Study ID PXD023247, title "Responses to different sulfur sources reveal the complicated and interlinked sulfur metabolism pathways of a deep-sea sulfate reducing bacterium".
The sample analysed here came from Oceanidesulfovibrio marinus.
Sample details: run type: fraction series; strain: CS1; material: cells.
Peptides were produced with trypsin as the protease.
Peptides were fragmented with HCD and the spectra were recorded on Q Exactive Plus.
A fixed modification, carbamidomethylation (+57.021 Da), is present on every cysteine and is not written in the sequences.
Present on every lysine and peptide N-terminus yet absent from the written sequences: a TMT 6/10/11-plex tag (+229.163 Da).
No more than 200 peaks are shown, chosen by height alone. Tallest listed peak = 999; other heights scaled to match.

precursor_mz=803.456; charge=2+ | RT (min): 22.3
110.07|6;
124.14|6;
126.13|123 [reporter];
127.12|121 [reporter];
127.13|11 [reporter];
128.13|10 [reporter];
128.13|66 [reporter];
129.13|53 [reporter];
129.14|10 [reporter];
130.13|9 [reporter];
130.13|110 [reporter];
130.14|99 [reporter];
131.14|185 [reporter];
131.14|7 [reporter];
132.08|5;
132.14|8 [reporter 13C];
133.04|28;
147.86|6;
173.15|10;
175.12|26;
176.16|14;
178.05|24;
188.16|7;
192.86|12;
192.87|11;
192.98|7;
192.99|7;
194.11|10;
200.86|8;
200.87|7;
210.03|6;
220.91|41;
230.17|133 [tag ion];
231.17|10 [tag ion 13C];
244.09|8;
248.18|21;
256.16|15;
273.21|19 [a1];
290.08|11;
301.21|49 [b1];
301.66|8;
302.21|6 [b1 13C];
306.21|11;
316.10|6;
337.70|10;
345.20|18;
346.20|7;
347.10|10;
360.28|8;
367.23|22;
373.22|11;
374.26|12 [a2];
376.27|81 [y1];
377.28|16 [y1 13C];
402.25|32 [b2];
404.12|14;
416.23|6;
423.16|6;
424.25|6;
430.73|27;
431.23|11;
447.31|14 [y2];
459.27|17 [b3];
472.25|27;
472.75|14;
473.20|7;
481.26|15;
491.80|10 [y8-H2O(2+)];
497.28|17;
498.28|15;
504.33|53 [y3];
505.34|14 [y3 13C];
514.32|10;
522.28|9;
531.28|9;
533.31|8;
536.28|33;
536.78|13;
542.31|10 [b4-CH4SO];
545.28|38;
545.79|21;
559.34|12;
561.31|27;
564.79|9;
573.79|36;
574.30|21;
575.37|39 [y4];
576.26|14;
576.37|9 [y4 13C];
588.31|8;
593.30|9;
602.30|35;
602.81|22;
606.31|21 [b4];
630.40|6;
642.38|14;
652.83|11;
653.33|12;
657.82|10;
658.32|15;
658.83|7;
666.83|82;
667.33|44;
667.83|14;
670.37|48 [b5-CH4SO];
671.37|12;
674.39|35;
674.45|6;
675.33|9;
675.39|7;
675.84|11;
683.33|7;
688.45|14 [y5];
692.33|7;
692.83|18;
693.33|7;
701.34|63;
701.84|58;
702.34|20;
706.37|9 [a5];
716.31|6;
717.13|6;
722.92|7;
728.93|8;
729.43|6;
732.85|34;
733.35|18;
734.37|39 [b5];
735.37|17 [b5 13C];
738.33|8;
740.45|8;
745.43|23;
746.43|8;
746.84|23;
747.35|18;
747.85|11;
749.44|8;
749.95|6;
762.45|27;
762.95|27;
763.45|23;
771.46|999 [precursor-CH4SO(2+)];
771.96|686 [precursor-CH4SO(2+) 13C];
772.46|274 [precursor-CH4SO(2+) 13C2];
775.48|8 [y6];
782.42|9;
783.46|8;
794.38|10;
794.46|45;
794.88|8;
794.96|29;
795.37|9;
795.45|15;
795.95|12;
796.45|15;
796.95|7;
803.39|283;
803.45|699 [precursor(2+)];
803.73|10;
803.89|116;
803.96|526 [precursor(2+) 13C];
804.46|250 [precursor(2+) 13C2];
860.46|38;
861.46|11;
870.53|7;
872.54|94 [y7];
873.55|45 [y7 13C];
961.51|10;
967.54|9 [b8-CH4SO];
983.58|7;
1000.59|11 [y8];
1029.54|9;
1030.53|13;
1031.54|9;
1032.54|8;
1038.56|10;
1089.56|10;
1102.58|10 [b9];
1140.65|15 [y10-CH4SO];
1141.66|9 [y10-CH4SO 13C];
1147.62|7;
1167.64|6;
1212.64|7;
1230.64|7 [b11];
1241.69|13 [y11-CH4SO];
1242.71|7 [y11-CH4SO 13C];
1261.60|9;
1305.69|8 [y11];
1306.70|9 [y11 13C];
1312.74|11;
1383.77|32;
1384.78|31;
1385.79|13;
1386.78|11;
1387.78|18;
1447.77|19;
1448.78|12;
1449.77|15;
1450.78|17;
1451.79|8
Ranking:
1. ATGM[+15.9949]QPSLAGAK (prob. 99%)
Monoisotopic mass: 1604.8962 Da; Bonds covered: 11 of 11; Protein: CoB--CoM heterodisulfide reductase iron-sulfur subunit A family protein (DQK91_00235, A0A6P1ZKR0); Observed mass: 1604.897 Da; Termini: one end was not made by the enzyme